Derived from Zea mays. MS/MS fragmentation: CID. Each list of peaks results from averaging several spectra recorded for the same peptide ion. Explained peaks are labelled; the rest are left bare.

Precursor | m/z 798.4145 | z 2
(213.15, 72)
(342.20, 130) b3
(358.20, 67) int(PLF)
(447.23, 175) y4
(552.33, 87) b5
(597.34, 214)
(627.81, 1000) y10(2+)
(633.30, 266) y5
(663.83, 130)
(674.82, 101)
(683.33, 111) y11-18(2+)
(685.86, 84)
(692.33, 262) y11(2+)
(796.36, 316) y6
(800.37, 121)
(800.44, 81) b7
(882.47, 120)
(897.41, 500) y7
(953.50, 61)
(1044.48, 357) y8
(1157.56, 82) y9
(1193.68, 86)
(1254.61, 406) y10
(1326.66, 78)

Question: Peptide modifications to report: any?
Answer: Nope.

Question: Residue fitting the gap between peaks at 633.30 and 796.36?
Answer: The spacing comes out at 163.06. That corresponds to tyrosine (Y), residue mass 163.06.

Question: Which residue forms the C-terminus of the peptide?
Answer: R (arginine).

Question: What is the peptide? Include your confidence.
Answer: VLEPLFTYWNGTR (confident)